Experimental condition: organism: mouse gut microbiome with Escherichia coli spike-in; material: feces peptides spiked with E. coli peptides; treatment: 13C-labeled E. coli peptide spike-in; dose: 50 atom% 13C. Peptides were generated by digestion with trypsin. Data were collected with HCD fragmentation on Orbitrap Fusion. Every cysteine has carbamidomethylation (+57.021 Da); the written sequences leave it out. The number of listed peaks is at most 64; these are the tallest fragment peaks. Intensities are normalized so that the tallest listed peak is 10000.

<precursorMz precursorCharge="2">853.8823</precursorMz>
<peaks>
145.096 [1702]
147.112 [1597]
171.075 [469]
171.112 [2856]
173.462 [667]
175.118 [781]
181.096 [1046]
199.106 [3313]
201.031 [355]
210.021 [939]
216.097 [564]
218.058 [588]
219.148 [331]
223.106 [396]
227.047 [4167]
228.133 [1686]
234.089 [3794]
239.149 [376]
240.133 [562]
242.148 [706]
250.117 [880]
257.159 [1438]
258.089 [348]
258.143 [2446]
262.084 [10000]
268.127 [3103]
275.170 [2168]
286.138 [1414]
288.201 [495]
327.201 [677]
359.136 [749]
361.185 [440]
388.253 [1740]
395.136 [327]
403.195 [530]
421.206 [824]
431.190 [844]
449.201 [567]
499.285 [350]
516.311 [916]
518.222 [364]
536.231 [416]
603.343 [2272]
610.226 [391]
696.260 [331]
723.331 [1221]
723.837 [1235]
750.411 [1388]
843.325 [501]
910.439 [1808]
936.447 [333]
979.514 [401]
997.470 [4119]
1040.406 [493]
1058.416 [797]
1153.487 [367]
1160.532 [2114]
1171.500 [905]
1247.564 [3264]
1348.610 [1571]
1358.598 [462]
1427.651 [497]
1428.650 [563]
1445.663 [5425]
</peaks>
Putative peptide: TCPTSYSCFSQIQK
Estimated probability: 99%
PTMs: only the fixed ones; Error: +3.5 ppm; Intensity explained: 74%; Backbone bonds with an ion: 12 of 13; Observed mass: 1705.750 Da
Interpreted peaks:
147.11	y1
171.11	int(PT-CO)
181.10	int(PT-H2O)
199.11	int(PT)
216.10	int(SQ)
234.09	a2
242.15	int(QI)
257.16	y2-H2O
258.09	int(CP)
258.14	y2-NH3
262.08	b2
268.13	int(PTS-H2O)
275.17	y2
286.14	int(PTS)
359.14	b3
388.25	y3
395.14	int(SCF)
449.20	int(PTSY)
499.29	y4-NH3
516.31	y4
536.23	int(PTSYS)
603.34	y5
696.26	int(PTSYSC)
723.33	y12++
723.84	y12++ iso1
750.41	y6
910.44	y7
997.47	y8
1160.53	y9
1247.56	y10
1348.61	y11
1427.65	y12-H2O
1428.65	y12-H2O iso1
1445.66	y12